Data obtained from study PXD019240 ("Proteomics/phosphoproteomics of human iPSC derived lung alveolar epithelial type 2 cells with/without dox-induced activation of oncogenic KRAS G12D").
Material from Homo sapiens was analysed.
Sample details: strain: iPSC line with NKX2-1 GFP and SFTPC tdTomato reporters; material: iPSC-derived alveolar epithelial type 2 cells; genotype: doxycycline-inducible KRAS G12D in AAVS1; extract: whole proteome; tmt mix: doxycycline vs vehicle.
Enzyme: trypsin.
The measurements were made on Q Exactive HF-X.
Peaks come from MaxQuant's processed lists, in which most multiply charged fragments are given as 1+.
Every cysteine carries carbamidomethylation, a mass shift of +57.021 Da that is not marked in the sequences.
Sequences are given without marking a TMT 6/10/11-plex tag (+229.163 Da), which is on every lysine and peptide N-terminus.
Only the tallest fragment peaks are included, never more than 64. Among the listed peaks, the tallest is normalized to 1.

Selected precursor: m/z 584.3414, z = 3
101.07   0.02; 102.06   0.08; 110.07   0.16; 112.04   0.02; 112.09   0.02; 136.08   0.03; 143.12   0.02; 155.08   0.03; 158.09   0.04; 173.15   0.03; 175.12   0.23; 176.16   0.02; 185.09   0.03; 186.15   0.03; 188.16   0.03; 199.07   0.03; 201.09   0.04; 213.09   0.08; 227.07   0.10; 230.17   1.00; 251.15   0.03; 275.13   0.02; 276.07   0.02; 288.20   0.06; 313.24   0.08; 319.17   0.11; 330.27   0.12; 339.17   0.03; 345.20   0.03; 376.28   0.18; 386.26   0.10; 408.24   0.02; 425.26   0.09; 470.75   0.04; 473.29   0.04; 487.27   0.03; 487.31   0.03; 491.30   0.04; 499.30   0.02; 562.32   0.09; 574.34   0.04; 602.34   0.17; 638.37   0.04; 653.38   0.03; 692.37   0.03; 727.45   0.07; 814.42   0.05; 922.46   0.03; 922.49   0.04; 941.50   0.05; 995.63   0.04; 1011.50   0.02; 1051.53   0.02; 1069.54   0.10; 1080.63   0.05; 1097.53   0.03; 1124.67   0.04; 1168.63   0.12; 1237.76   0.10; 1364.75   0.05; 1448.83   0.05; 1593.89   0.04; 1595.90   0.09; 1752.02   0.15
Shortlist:
1) QEYEEVKLVR, 90%
Molecular formula: C73[13C]8H133N17[15N]2O23
Theoretical neutral mass: 1750.0031 Da
Intensity explained: 32%
Bond coverage: 3 of 9
Species: Homo sapiens
Observed mass: 1750.002 Da
Fragment ions: 101.07 is imm. Q; 102.06 is imm. E; 112.09 is imm. R-NH3; 136.08 is imm. Y; 158.09 is y1-NH3; 175.12 is y1; 230.17 is tag ion; 487.27 is b2; 1364.75 is b7